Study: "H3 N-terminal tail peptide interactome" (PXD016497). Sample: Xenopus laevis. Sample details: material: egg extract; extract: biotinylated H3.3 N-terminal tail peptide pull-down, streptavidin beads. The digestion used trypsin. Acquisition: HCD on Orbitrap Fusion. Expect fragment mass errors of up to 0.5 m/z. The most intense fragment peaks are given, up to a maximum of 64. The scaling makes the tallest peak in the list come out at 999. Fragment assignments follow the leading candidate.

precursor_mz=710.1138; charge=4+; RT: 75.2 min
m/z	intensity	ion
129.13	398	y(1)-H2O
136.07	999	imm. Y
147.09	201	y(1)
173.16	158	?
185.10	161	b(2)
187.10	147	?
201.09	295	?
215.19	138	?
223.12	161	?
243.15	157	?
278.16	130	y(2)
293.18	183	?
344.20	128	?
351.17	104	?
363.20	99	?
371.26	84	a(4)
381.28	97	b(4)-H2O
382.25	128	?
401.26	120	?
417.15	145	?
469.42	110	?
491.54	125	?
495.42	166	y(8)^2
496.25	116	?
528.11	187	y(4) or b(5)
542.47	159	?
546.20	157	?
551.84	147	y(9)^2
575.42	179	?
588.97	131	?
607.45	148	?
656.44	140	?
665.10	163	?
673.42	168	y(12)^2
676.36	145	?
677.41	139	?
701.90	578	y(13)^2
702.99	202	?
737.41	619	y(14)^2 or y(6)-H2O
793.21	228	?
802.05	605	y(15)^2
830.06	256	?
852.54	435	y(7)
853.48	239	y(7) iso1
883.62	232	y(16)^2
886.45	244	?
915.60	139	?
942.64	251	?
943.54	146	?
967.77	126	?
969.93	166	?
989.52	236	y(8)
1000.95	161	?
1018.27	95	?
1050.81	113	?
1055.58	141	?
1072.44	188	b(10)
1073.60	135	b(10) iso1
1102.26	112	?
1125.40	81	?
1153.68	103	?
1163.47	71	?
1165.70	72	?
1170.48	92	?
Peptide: LATLEMEGNLYEAGGSVIHPLNIHMK
Assignment confidence: 0.99
Mods: none
Theoretical neutral mass: 2836.4252 Da
Precursor error: +0.3 ppm
Matched intensity: 48%
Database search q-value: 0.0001
Neutral mass: 2836.426 Da